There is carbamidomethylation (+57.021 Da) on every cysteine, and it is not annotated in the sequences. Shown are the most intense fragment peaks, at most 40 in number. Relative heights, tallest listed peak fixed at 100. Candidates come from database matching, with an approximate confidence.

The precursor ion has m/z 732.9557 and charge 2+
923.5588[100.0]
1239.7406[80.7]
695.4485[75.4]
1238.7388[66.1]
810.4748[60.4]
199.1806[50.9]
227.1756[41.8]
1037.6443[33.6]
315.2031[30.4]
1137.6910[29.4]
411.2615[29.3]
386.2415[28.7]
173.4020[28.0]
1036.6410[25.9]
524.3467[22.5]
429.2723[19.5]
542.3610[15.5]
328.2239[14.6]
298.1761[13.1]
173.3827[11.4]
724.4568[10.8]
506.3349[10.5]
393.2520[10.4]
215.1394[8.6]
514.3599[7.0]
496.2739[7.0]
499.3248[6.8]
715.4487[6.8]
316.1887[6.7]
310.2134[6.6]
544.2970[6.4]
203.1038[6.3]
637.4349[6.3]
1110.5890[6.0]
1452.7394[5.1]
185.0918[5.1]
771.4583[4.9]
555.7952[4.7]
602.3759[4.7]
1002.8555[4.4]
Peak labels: y3 315.2031 | y4 386.2415 | y5 499.3248 | y7 695.4485 | y8 810.4748 | y9 923.5588 | y10 1036.6410 | y11 1137.6910 | y12 1238.7388 | b2 227.1756 | b3 328.2239 | b4 429.2723 | b5 542.3610 | y3-NH3 298.1761 | b3-H2O 310.2134 | b4-H2O 411.2615 | b5-H2O 524.3467 | b6-H2O 637.4349 | a2 199.1806 | a5 514.3599 | internal TT-H2O 185.0918 | internal TT 203.1038 | internal IT 215.1394 | internal ITT 316.1887 | y10 isotope 1037.6443 | y12 isotope 1239.7406
Rank 1: LITTLLDPVIAPAK
Probability correct: 99%
Next best: nothing close
Elemental formula: C69H121N15O19
Explained intensity: 87%
Backbone bonds with an ion: 9 of 13
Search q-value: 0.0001
Protein match: Transposase DDE domain protein (FEAC_27490, A0A0D8FRB5)
Location: 293-306

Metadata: Biological source: Ferrimicrobium acidiphilum DSM 19497. Experimental condition: run type: fraction series; strain: DSM 19497; material: cells; fraction: basic reverse phase fraction 05. Cleaved with trypsin. Fragmentation by HCD; spectra measured on Orbitrap Fusion.